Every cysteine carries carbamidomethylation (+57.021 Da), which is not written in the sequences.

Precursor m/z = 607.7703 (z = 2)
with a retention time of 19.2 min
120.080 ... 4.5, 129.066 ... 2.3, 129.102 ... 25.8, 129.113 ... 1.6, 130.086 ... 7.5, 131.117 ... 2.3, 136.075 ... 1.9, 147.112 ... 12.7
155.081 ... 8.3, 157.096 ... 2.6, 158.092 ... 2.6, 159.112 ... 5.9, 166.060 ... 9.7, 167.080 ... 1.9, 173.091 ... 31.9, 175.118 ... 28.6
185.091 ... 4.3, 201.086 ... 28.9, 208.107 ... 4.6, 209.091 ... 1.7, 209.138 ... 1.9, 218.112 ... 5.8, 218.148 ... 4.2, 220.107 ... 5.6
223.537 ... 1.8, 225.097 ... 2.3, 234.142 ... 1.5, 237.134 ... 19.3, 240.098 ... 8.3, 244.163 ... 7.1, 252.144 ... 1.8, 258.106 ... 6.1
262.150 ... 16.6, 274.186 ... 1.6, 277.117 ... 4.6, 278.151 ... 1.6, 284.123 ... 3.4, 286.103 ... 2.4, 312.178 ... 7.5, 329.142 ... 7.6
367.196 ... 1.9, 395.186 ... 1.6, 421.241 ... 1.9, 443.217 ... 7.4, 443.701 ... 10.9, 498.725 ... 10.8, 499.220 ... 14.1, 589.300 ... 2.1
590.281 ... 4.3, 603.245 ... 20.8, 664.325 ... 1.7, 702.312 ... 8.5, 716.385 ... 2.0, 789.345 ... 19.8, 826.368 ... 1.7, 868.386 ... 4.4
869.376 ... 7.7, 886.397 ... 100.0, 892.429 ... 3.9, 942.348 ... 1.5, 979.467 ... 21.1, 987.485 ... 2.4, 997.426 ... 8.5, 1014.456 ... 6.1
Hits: {"AEQPSVCMHR": "99%"}
Modifications: only the fixed ones | Chemical formula: C48H79N17O16S2 | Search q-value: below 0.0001
Assigned peaks:
imm(R): 129.113
internal PS-CO: 157.096
y1-NH3+: 158.092
internal PS-H2O: 167.080
a2+: 173.091
y1+: 175.118
internal PS: 185.091
b2+: 201.086
internal EQ-H2O: 240.098
internal EQ: 258.106
y2+: 312.178
b3+: 329.142
y3+: 443.217
y7++: 443.701
y8-H2O++: 498.725
y8-NH3++: 499.220
y4+: 603.245
y5+: 702.312
y6+: 789.345
y7-H2O+: 868.386
y7-NH3+: 869.376
y7+: 886.397
y8-NH3+: 997.426
y8+: 1014.456

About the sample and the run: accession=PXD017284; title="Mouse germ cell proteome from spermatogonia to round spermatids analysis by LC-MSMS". The sample comes from Mus musculus. Proteomic profiling of mouse male germ cells isolated at nine sub-stages of spermatogenesis, from spermatogonia through meiosis to round spermatids. Each sample's peptides were split into five high-pH fractions and each fraction was analysed three times. Sample conditions: material: male germ cells; fraction: fraction 1. Digestion enzyme: trypsin. Mass spectrometer: Q Exactive HF. Fragmentation method: HCD.